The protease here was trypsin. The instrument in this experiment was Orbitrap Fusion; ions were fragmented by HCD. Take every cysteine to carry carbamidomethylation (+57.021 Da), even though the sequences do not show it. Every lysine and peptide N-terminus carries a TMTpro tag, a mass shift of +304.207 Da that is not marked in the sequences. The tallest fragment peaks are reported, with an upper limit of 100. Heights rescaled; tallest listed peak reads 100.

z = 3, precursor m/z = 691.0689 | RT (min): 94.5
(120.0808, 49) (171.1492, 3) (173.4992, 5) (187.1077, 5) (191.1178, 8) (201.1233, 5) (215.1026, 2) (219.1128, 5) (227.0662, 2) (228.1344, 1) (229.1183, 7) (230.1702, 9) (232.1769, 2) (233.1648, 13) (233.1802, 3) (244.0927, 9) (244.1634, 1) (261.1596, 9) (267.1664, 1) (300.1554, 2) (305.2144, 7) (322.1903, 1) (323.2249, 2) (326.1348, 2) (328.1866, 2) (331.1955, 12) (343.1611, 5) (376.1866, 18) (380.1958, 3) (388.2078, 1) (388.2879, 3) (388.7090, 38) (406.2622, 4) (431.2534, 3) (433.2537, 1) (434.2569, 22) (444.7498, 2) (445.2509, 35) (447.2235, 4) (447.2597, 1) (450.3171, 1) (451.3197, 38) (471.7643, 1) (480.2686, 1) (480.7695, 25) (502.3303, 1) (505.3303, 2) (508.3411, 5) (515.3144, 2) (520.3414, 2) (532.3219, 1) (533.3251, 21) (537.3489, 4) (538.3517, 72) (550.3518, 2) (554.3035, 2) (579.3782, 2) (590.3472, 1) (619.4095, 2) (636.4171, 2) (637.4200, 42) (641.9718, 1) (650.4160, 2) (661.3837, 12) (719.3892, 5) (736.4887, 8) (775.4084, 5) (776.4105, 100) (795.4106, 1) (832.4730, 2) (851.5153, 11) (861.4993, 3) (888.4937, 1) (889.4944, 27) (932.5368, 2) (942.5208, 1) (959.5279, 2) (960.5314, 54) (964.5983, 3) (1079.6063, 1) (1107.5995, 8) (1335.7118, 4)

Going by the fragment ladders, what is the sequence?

Precursor m/z 691.0689 at 3+ works out to 2070.185 Da neutral mass.

Here is the y series, read from the C-terminus and starting from water plus a proton (19.018):
y1 451.3197: +432.3019 = K(+304.21)
y2 538.3517: +87.0320 = S
y3 637.4200: +99.0683 = V
y4 736.4887: +99.0687 = V
y5 851.5153: +115.0266 = D
y6 964.5983: +113.0830 = L/I
From the last y ion to the intact peptide (MH+): 1106.59 = a gap that this step does not resolve

b ions read from the N-terminal end; the starting point is a proton (1.007):
b1 434.2569: +433.2496 = E with the terminal +304.21
b2 533.3251: +99.0682 = V
b3 661.3837: +128.0586 = Q
b4 776.4105: +115.0268 = D
b5 889.4944: +113.0839 = L/I
b6 960.5314: +71.0370 = A
b7 1107.5995: +147.0681 = F
b9 1335.7118: +228.1123 = tentatively D + L/I, or E + V, or M + P, order unknown

The matching peptide is EVQDLAFLDVVSK; 2070.186 Da is its calculated mass. Telling L from I takes more than these masses.

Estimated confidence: 99%
Matched peaks: y1 at 451.3197, y2 at 538.3517, y3 at 637.4200, y4 at 736.4887, y5 at 851.5153, y6 at 964.5983, b1 at 434.2569, b2 at 533.3251, b3 at 661.3837, b4 at 776.4105, b5 at 889.4944, b6 at 960.5314, b7 at 1107.5995, b9 at 1335.7118, y2-H2O at 520.3414, y3-H2O at 619.4095, b2-H2O at 515.3144, b6-H2O at 942.5208, a1 at 406.2622, a2 at 505.3303, a5 at 861.4993, a6 at 932.5368, a7 at 1079.6063, internal VS at 187.1077, internal AF-CO at 191.1178, internal DL-CO at 201.1233, internal DV at 215.1026, internal AF at 219.1128, internal VQ at 228.1344, internal DL at 229.1183, internal FL-CO at 233.1648, internal QD at 244.0927, internal FL at 261.1596, internal DLA at 300.1554, internal LDV at 328.1866, internal VQD at 343.1611, internal FLD at 376.1866, internal DLAF at 447.2235, imm(F) at 120.0808, whole tag at 305.2144